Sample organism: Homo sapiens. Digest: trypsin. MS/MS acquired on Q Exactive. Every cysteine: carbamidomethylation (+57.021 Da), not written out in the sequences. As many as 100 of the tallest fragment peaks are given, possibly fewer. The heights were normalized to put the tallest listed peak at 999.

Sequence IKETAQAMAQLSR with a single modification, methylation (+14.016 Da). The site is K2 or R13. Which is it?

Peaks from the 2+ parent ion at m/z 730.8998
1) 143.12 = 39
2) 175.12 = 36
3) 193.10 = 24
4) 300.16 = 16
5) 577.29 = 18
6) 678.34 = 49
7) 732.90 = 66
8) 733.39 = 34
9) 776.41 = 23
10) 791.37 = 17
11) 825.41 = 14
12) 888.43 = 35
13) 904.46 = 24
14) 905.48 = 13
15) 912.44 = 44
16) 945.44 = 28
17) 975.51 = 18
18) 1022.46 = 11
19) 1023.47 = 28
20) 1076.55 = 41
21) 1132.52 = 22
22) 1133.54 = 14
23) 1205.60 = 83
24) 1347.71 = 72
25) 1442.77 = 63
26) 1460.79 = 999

The evidence from y1+ at 175.12, y10+ at 1076.55 and y11+ at 1205.60 fits K2 and not R13. site: K2 | peptide: IK(+14.02)ETAQAMAQLSR.

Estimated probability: 90%
Peak annotations: y1+ (175.12), y7+ (776.41), y8+ (904.46), y9+ (975.51), y10+ (1076.55), y11+ (1205.60), y12+ (1347.71), parent+ (1460.79)